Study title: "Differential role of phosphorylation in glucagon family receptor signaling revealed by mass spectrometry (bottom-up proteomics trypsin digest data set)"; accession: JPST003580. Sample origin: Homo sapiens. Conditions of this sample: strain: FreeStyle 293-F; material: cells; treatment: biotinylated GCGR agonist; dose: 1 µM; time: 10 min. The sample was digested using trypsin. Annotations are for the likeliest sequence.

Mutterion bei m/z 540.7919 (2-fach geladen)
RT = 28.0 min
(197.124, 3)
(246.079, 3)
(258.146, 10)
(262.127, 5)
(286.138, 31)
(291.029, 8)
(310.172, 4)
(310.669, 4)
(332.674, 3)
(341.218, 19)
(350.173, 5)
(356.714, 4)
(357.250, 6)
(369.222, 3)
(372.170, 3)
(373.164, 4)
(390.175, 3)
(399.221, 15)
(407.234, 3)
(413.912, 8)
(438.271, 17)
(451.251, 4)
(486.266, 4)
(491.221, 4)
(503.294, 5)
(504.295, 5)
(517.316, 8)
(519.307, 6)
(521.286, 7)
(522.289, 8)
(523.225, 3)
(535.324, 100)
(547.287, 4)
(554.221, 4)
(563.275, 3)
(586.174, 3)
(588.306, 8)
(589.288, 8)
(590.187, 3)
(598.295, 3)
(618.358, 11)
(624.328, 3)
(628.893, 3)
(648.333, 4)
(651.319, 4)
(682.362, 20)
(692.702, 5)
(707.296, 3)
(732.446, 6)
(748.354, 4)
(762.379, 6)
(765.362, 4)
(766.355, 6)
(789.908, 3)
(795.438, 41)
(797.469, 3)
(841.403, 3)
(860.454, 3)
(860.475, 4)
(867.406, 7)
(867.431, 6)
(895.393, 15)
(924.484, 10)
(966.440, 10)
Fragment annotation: -
Peptide candidates: not identified